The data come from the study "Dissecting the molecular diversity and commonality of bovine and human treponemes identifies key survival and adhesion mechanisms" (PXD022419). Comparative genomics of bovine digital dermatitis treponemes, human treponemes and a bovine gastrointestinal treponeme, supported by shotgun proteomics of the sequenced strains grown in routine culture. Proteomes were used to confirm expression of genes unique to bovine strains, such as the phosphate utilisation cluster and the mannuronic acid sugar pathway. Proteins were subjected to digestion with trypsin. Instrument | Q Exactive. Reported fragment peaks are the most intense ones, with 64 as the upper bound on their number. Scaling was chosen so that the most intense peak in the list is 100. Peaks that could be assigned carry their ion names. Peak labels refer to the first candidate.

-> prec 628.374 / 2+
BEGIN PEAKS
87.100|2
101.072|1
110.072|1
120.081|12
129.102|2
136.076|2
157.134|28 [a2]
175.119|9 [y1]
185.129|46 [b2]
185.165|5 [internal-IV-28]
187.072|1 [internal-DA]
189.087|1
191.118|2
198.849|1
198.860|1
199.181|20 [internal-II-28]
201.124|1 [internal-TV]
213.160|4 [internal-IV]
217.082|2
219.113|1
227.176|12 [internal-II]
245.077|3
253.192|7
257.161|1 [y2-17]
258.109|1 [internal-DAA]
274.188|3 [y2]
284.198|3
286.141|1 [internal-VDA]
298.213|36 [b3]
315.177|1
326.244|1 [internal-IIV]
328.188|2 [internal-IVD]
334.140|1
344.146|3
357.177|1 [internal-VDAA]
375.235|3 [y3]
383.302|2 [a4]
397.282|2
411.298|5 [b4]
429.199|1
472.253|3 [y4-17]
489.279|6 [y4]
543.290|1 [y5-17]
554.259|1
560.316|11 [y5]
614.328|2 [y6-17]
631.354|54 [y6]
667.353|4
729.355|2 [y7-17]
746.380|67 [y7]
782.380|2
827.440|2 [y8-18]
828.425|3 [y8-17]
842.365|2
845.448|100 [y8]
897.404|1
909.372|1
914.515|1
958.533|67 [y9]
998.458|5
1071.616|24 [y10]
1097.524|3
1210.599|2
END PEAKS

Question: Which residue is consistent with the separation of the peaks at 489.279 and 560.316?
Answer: Between the peaks lies a gap of 71.037, matching alanine (A), for which the residue mass is 71.037.

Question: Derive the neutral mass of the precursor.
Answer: Result 1254.733 Da; calc: (m/z − 1.00728) × 2.

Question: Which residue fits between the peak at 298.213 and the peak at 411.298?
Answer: Gap: 113.085 | Match: leucine or isoleucine (L/I) | Residue mass: 113.084

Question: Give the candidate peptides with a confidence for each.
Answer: AIIIVDAANTVR
Posterior probability: 99%
Likely interfering peptide: FADEVIIVTDDGSYGRK/3 at m/z 628.98, with b2 at 219.113; b3 at 334.140; y6 at 667.353; y7 at 782.380; y8 at 897.404; y9 at 998.458; y10 at 1097.524